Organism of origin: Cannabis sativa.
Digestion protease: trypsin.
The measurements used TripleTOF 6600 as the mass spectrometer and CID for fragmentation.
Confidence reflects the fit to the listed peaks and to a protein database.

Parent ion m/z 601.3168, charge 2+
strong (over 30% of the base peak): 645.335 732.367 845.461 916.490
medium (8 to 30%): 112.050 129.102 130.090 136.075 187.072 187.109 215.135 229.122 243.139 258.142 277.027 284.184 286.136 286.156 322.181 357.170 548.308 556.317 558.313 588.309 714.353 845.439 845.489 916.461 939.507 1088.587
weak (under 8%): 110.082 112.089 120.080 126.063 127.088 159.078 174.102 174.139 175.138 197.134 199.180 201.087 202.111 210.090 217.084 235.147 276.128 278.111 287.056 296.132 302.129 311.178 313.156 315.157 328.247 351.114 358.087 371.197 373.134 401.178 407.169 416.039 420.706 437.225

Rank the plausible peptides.
DAVALSGGPTWK
P(correct): 99%
Other possibilities: nothing close

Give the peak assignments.
mz,ion
588.309,y5
645.335,y6
732.367,y7
845.461,y8
916.490,y9
187.072,b2
286.136,b3
357.170,b4
129.102,y1-H2O
714.353,y7-H2O
159.078,a2
258.142,a3

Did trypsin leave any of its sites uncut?
No missed sites.

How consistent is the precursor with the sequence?
Calculated m/z 601.3142 implies an error of +4.3 ppm.